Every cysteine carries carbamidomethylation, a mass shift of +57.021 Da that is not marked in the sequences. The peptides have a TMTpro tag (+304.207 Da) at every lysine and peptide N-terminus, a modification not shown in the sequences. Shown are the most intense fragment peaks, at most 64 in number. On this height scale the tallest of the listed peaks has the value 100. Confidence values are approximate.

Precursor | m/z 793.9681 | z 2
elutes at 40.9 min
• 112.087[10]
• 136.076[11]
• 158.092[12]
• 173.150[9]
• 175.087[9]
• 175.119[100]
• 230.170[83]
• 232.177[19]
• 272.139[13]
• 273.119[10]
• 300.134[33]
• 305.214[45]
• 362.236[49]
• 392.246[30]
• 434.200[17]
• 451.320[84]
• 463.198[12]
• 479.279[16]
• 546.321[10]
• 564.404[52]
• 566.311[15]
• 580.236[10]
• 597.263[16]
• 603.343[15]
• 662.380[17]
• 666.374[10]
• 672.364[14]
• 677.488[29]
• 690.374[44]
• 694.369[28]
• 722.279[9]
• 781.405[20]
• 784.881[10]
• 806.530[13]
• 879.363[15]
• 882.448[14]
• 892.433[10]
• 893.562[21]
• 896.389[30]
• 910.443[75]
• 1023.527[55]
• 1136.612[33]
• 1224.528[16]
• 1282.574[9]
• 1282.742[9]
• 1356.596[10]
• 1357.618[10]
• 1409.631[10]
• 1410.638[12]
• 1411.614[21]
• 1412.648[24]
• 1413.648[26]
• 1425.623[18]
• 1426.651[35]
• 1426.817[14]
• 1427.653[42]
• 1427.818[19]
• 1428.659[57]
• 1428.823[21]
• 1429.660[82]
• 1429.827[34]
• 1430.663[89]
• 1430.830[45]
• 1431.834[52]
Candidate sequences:
1) SSSQSEILK (near certain, 99%)
Chemical formula: C56[13C]14H121N13[15N]4O23
Mass error: +2.8 ppm
Share of listed intensity explained: 31%
Bond coverage: 8 of 8
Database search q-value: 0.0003
Measured neutral mass: 1585.922 Da
What each peak is: {"tag ion": 305.214, "b(1)": 392.246, "y(1)": 451.320, "b(2)": 479.279, "y(7)-NH3^2": 546.321, "y(2)": 564.404, "b(3)": 566.311, "a(4)": 666.374, "y(3)": 677.488, "b(4)": 694.369, "b(5)": 781.405, "y(4)": 806.530, "a(6)": 882.448, "b(6)-H2O": 892.433, "y(5)": 893.562, "b(6)": 910.443, "b(7)": 1023.527, "b(8)": 1136.612}

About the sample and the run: The specimen is from Arabidopsis thaliana. Sample details: material: seedlings; medium: MS solid medium. Protein digestion was performed with trypsin. Measured on Q Exactive HF (HCD).